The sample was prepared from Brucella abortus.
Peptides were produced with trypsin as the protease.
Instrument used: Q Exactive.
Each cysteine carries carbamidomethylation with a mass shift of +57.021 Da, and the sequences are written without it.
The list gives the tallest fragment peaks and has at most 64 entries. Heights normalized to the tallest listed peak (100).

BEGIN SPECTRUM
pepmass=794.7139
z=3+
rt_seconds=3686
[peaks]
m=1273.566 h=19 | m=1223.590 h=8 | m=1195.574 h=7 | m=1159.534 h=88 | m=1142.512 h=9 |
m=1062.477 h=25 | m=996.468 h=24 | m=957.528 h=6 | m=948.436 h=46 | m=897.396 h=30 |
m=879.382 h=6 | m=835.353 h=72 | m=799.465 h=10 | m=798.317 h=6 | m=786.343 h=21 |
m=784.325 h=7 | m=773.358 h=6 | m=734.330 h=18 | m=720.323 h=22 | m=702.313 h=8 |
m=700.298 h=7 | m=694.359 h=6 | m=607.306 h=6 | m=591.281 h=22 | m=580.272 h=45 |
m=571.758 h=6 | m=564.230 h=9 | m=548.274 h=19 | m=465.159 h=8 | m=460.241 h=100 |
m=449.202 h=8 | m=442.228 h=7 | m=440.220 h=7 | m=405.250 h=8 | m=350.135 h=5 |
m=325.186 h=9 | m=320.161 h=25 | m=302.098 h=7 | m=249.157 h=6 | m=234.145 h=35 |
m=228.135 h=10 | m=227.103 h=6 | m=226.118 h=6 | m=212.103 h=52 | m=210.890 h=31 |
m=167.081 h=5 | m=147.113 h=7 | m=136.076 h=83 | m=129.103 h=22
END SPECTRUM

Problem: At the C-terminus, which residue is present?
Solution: The residue is lysine (K).

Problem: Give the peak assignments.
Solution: 147.113 is y1 +K, 234.145 is y2 +S, 460.241 is y4 +PE, 591.281 is y5 +M, 720.323 is y6 +E, 835.353 is y7 +D, 948.436 is y8 +I, 1062.477 is y9 +N, 1159.534 is y10 +P, 580.272 is y10 2+, 1273.566 is y11 +N, 320.161 is b3 +VGY, 548.274 is b5 +ID, 734.330 is b7 +GE, 897.396 is b8 +Y, 996.468 is b9 +V, 1223.590 is b11 +LN, 442.228 is y4-H2O, 702.313 is y6-H2O, 1142.512 is y10-NH3, 571.758 is y10-NH3 2+, 879.382 is b8-H2O, 129.103 is a2, 212.103 is int. NP, 227.103 is int. PE, 228.135 is int. LN, 302.098 is int. DGE, 325.186 is int. LNP, 350.135 is int. GEY, 449.202 is int. GYID, 465.159 is int. DGEY, 700.298 is int. PNIDEM, 136.076 is immonium Y

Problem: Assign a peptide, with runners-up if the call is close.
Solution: VGYIDGEYVLNPNIDEMPESK
Posterior probability: 99%

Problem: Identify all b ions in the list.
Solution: b3, b5, b7, b8, b9 and b11.

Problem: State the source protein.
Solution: Polyribonucleotide nucleotidyltransferase (pnp, Q57A96), residues 154 to 174.

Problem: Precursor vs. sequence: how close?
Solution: A theoretical m/z of 794.7105 puts the error at +4.3 ppm.